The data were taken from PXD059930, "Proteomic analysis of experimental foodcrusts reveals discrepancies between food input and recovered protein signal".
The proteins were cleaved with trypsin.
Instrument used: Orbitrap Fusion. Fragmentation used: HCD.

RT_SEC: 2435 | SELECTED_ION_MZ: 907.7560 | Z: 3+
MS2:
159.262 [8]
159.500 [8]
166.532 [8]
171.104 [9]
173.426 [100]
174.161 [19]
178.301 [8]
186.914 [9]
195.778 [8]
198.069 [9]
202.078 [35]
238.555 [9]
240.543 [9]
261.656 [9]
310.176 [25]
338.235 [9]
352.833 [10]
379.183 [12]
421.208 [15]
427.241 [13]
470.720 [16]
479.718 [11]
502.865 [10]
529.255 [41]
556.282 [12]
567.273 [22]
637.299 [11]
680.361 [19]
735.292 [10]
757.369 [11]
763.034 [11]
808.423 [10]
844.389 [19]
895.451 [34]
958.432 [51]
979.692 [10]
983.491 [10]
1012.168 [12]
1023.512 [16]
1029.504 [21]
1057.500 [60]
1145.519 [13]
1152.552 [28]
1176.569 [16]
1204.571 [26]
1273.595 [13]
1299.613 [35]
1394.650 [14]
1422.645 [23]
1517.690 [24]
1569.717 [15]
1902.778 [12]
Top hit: RGAAAEGGSSNVFSMFEQSQIQEYK (firm)
Formula: C116H177N33O41S | Monoisotopic mass: 2720.2500 Da | Precursor mass error: -1.4 ppm | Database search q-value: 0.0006 | Measured neutral mass: 2720.246 Da | Residues the ladder does not order: R1-A5, G7-S9, S14-M15, Q22-E23, Y24-K25
Fragment ions: 310.176 [y2] | 379.183 [b9 2+] | 421.208 [y3-H2O] | 427.241 [b5] | 470.720 [b11-H2O 2+] | 479.718 [b11 2+] | 529.255 [b12 2+] | 556.282 [b6] | 567.273 [y4] | 637.299 [b14-H2O 2+] | 680.361 [y5] | 808.423 [y6] | 844.389 [b10] | 895.451 [y7] | 958.432 [b11] | 1023.512 [y8] | 1029.504 [a12] | 1057.500 [b12] | 1152.552 [y9] | 1176.569 [a13] | 1204.571 [b13] | 1273.595 [b14-H2O] | 1299.613 [y10] | 1394.650 [a15] | 1422.645 [b15] | 1517.690 [y12] | 1569.717 [b16]